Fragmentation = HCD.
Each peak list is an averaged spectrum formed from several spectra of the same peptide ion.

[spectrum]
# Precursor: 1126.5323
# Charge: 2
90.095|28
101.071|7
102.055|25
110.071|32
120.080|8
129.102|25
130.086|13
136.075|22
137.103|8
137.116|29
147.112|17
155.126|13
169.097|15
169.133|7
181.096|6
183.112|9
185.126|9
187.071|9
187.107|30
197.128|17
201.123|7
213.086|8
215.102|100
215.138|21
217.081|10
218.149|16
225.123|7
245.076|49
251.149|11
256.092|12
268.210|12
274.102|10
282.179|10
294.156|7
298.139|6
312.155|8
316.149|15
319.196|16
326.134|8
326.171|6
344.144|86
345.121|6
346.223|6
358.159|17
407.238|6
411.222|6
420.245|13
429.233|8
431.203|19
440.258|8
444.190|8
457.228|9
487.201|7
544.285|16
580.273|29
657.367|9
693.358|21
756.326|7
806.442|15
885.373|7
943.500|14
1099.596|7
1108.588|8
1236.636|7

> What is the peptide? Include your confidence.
{"VNEIETY[Acetyl]M[Oxidation]DGVHLIC[Carbamidomethyl]TTAK": 0.99}

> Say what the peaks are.
immonium E: 102.06
immonium H: 110.07
y1-H2O+: 129.10
y1-NH3+: 130.09
immonium Y: 136.08
y1+: 147.11
y2-NH3+: 201.12
y2+: 218.15
int. GVH: 294.16
y3+: 319.20
b3-NH3+: 326.13
int. GVHL: 407.24
y4+: 420.25
y5+: 580.27
y6+: 693.36
y7+: 806.44
y8+: 943.50
y10+: 1099.60

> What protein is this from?
PTS system galactitol-specific EIIB component (gatB, P37188), residues 41 to 59.

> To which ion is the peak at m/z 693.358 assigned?
m/z: 693.358 | Ion: y6+ | Description: the last 6 residues (ICTTAK), charge 1+

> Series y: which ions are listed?
y1, y2, y3, y4, y5, y6, y7, y8 and y10.